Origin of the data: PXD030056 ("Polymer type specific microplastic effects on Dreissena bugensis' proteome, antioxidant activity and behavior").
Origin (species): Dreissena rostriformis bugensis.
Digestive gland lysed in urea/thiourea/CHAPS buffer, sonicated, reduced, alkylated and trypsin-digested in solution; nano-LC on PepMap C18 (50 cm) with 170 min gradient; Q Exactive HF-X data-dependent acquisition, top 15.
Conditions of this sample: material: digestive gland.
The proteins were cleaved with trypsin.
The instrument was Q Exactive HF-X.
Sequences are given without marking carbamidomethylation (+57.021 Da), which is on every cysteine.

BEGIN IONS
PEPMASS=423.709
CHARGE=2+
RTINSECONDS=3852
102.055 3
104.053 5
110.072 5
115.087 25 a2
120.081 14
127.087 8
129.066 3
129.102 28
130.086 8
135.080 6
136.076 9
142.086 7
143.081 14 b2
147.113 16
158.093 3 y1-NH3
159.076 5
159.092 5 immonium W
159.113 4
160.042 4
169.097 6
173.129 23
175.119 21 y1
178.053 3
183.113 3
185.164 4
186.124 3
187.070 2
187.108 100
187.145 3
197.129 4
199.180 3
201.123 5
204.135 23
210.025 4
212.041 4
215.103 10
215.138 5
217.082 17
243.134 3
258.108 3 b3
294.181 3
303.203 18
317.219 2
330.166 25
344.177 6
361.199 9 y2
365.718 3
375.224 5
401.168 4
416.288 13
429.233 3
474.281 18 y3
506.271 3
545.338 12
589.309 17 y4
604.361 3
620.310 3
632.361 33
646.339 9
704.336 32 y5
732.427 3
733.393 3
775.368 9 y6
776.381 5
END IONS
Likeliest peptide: AADDIWR
Probability correct: 99%
Modifications: none
Molecular formula: C37H55N11O12
Share of listed intensity explained: 24%
Protein match: N-acylethanolamine-hydrolyzing acid amidase (DPMN_052570, A0A9D4HPX7)
Position in protein: 259-265
Measured neutral mass: 845.403 Da
Cleavage: one end was not made by the enzyme
Stretches of unproven order: none